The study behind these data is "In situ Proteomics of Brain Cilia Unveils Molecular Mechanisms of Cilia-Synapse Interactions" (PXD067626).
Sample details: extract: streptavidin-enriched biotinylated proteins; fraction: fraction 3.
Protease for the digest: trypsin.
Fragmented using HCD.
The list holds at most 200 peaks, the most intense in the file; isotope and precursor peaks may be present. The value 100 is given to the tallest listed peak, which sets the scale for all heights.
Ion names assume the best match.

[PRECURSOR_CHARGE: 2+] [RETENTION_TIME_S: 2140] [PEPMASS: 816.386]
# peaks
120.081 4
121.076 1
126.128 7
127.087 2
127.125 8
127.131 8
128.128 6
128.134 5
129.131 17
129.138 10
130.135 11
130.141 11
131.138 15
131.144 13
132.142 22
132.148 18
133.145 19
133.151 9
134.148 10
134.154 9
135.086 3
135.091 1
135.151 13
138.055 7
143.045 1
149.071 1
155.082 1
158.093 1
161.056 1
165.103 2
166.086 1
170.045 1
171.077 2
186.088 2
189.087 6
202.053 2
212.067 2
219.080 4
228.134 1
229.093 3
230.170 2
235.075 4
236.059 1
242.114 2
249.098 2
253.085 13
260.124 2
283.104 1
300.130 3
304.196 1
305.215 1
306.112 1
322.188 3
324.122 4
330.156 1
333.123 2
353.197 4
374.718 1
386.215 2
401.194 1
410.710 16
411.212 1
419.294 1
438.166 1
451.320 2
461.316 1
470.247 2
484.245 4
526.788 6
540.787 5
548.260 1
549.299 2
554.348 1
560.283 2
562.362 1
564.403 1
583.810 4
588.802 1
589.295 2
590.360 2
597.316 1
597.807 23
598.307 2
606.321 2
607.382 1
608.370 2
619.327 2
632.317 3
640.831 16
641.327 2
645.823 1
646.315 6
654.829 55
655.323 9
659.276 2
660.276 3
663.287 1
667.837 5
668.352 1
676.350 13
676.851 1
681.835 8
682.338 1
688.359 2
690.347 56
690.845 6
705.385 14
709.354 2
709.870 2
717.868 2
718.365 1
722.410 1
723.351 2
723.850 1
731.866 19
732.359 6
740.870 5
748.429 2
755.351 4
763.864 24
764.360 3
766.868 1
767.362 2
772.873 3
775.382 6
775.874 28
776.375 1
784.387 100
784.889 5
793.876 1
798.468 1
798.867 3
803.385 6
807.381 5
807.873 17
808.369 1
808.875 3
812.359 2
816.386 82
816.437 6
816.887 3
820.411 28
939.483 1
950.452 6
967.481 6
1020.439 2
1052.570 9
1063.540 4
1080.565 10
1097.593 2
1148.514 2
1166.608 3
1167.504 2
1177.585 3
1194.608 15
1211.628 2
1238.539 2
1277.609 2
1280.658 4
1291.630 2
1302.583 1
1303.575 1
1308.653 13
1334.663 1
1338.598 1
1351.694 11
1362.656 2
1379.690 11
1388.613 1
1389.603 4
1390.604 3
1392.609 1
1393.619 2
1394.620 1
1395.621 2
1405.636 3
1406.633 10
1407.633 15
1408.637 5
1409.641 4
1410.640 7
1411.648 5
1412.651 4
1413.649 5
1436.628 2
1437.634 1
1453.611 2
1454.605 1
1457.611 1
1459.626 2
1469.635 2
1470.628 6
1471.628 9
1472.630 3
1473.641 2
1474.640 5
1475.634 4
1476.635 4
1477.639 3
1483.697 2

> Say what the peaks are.
120.081,Imm-F
126.128,reporter
127.125,reporter
127.131,reporter
128.128,reporter
128.134,reporter
129.131,reporter
129.138,reporter
130.135,reporter
130.141,reporter
131.138,reporter
131.144,reporter
132.142,reporter
132.148,reporter
133.145,reporter
133.151,reporter
134.148,reporter
134.154,reporter
135.151,reporter
158.093,internal NA-CO
186.088,internal NA
189.087,y2-CH4SO
219.080,internal AM(+15.99)
228.134,internal LN
229.093,internal NN
235.075,y2-H2O
253.085,y2
260.124,y3-CH4SO
300.130,internal NNA
305.215,whole tag
306.112,y3-H2O
324.122,y3
333.123,internal NAM(+15.99)
438.166,y4
461.316,b1
484.245,b5²⁺
540.787,b6²⁺
562.362,a2
588.802,b7-H2O²⁺
589.295,b7-NH3²⁺
590.360,b2
597.807,b7²⁺
598.307,b7²⁺+i
645.823,b8-H2O²⁺
646.315,b8-NH3²⁺
654.829,b8²⁺
681.835,b9-NH3²⁺
682.338,b9-NH3²⁺+i
688.359,b3-NH3
690.347,b9²⁺
690.845,b9²⁺+i
705.385,b3
755.351,b10-NH3²⁺
763.864,b10²⁺
764.360,b10²⁺+i
784.387,precursor-CH4SO²⁺
784.889,precursor-CH4SO²⁺+i
803.385,b4-NH3
807.381,precursor-H2O²⁺
807.873,precursor-NH3²⁺
808.369,precursor-NH3²⁺+i
812.359,y7
816.386,precursor²⁺
816.887,precursor²⁺+i
820.411,b4
939.483,a5
950.452,b5-NH3
967.481,b5
1052.570,a6
1063.540,b6-NH3
1080.565,b6
1166.608,a7
1177.585,b7-NH3
1194.608,b7
1280.658,a8
1291.630,b8-NH3
1308.653,b8
1351.694,a9
1362.656,b9-NH3
1379.690,b9

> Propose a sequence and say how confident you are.
(+304.21)-REDDFLNNAM(+15.99)S - 99%

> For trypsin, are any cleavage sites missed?
1 missed, following R1.

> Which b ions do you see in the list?
b1, b2, b3, b4, b5, b6, b7, b8, b9 and b10.